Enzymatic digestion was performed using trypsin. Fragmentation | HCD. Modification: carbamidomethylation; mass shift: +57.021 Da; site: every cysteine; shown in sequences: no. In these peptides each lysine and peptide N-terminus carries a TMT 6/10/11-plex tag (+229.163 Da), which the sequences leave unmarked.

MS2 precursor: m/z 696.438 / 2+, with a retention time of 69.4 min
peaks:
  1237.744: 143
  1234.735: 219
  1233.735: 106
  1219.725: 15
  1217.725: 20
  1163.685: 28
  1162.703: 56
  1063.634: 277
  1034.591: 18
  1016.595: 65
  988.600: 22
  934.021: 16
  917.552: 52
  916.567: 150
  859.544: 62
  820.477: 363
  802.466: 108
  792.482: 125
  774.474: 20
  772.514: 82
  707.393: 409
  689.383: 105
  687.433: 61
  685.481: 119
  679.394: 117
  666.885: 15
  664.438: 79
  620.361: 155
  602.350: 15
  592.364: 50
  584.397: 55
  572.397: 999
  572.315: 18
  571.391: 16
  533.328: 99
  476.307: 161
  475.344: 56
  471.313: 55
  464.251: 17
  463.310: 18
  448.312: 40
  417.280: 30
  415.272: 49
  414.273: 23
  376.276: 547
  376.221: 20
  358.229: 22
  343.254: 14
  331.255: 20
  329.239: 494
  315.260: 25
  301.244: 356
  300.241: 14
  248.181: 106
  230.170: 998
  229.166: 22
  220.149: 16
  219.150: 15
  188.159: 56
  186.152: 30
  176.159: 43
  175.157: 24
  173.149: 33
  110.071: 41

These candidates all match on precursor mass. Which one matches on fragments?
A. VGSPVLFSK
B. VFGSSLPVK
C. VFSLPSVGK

The answer is B.

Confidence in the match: 0.99
Ion assignments: 230.170 whole tag; 301.244 a1; 329.239 b1; 376.276 y1; 448.312 a2; 475.344 y2; 476.307 b2; 533.328 b3; 572.397 y3; 592.364 a4; 602.350 b4-H2O; 620.361 b4; 679.394 a5; 685.481 y4; 687.433 p-H2O^2+; 689.383 b5-H2O; 707.393 b5; 772.514 y5; 792.482 a6; 802.466 b6-H2O; 820.477 b6; 859.544 y6; 916.567 y7; 988.600 a8; 1016.595 b8; 1063.634 y8